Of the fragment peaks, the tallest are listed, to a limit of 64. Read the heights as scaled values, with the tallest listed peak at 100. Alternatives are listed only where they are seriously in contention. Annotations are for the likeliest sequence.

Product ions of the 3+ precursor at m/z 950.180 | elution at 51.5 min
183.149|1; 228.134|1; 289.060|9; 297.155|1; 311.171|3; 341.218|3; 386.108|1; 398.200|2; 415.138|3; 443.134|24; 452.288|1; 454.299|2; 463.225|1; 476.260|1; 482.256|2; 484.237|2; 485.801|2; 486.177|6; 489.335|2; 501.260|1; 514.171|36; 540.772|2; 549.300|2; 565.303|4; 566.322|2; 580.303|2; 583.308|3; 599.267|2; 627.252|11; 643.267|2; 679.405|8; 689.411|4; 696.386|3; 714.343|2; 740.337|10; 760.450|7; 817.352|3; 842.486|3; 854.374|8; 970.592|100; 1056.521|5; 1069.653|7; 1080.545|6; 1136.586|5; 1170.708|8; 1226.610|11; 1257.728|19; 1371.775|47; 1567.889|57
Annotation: 489.335 is y4 | 689.411 is y6 +AE | 760.450 is y7 +A | 970.592 is y9 +PI | 485.801 is y9²⁺ | 1069.653 is y10 +V | 1170.708 is y11 +T | 1257.728 is y12 +S | 1371.775 is y13 +N | 1567.889 is y15 +PV | 289.060 is b2 +HC[+47.9847] | 386.108 is b3 +P | 443.134 is b4 +G | 514.171 is b5 +A | 627.252 is b6 +I | 740.337 is b7 +L | 854.374 is b8 +N | 484.237 is b9²⁺ +I | 1080.545 is b10 +I | 540.772 is b10²⁺ | 415.138 is a4 | 486.177 is a5 | 228.134 is internal LN | 311.171 is internal NPV | 341.218 is internal ILN | 398.200 is internal SNPV | 454.299 is internal ILNI | 482.256 is internal PIAAE | 566.322 is internal PGAILN | 583.308 is internal PIAAET
Top candidate: HC[+47.9847]PGAILNIISNPVNSTVPIAAETLKK
Estimated confidence: 0.90
Mods: trioxidation on C2 | Calculated mass: 2847.5164 Da | Explained intensity: 87% | Cleavages seen: 18 of 26 | Order not fixed by the main ion series: H1-C2, S11-N12, P13-V14, P19-I20, A22-E23, T24-K27

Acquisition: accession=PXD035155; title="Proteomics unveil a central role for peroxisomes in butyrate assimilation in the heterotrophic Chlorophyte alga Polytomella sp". In terms of species, the sample is from Polytomella sp. SAG 198.80. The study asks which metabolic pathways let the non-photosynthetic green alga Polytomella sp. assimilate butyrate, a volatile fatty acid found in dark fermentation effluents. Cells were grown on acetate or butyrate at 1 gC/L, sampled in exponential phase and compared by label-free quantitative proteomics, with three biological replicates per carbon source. Experimental condition: strain: SAG 198.80; material: cells; medium: HBP medium with butyrate (1 gC/L); time: exponential growth phase. The proteins had been digested by trypsin. Acquisition was done on Q Exactive HF.